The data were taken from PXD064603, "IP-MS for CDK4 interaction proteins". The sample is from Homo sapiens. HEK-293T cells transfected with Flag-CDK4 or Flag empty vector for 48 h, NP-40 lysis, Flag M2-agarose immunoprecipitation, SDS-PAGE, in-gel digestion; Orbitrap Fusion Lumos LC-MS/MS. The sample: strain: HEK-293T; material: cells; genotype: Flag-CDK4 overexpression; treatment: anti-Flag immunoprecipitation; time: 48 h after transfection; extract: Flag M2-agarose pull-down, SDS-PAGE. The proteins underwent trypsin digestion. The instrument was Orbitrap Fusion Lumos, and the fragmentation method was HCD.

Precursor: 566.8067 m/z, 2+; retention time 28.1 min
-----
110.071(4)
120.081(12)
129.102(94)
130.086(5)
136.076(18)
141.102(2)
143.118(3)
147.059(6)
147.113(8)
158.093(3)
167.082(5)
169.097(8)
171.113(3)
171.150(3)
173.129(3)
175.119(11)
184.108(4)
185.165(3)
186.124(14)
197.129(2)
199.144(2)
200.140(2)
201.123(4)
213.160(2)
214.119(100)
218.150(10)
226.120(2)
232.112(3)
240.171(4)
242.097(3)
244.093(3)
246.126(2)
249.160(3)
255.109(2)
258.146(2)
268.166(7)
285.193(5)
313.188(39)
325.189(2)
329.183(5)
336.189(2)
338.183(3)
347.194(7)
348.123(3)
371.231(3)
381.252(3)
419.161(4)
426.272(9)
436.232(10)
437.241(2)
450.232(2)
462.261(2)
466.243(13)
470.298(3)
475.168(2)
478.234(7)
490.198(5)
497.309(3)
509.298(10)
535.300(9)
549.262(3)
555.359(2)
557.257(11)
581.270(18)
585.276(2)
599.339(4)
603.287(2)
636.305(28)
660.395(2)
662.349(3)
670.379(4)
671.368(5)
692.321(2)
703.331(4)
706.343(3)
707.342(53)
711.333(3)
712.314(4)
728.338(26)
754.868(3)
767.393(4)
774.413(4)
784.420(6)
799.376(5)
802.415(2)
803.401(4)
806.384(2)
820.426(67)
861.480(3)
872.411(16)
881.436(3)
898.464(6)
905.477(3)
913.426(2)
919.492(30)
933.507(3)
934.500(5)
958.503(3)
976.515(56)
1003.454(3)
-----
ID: (+57.02)-VGVLAASMEAK
Confidence: fairly high, 90%
Competing matches: nothing close
Mass error: +2.7 ppm | Share of listed intensity explained: 61% | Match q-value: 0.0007 | Protein match: LIM domain and actin-binding protein 1 (LIMA1, Q9UHB6)
Interpreted peaks:
y1 +K 147.113
y2 +A 218.150
y3 +E 347.194
y4 +M 478.234
y6 +AS 636.305
y7 +A 707.342
y8 +L 820.426
y9 +V 919.492
y10 +G 976.515
b2 +(+57.02)-VG 214.119
b3 +V 313.188
b4 +L 426.272
b5 +A 497.309
y1-NH3 130.086
y2-H2O 200.140
y2-NH3 201.123
y3-H2O 329.183
y8-H2O 802.415
y8-NH3 803.401
y10-H2O 958.503
a1 129.102
a2 186.124
a3 285.193
int(VL-CO) 185.165
int(VL) 213.160
int(SME) 348.123
int(ASME) 419.161